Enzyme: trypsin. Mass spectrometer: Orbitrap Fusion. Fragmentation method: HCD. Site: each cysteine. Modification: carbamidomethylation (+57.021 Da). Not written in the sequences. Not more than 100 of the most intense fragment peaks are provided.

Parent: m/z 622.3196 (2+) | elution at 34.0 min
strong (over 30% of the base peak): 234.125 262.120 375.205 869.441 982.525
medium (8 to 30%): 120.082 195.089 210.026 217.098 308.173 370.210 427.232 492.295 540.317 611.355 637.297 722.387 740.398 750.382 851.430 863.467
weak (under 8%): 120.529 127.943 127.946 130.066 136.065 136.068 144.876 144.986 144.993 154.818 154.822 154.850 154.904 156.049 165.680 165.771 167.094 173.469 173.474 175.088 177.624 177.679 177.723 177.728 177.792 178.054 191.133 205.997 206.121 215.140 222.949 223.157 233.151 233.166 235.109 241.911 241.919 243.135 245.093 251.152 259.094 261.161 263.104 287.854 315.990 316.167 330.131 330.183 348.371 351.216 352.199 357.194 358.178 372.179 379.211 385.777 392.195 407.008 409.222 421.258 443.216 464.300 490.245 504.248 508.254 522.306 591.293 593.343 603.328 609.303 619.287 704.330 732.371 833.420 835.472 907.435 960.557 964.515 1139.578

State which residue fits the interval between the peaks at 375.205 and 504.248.
Gap of 129.043 observed, consistent with residue mass 129.043 for glutamate (E).

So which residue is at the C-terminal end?
T (threonine).

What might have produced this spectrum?
NFLEEAIGHLT (firm, 99%)

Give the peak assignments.
233.151  y(2)
370.210  y(3)
427.232  y(4)
540.317  y(5)
611.355  y(6)
740.398  y(7)
869.441  y(8)
982.525  y(9)
262.120  b(2)
375.205  b(3)
504.248  b(4)
704.330  b(6)
215.140  y(2)-H2O
352.199  y(3)-H2O
409.222  y(4)-H2O
522.306  y(5)-H2O
593.343  y(6)-H2O
722.387  y(7)-H2O
851.430  y(8)-H2O
964.515  y(9)-H2O
245.093  b(2)-NH3
357.194  b(3)-H2O
358.178  b(3)-NH3
234.125  a(2)
167.094  internal GH-CO
195.089  internal GH
223.157  internal HL-CO
233.166  internal FL-CO
243.135  internal LE
251.152  internal HL
259.094  internal EE
261.161  internal FL
308.173  internal IGH
330.131  internal EEA
372.179  internal LEE
379.211  internal AIGH
421.258  internal IGHL
443.216  internal LEEA
120.082  Imm-F

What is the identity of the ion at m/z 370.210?
Assignment for m/z 370.210: y(3), i.e. the last 3 residues (HLT), charge 1+.

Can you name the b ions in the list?
b2, b3, b4 and b6.

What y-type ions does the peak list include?
y2, y3, y4, y5, y6, y7, y8 and y9.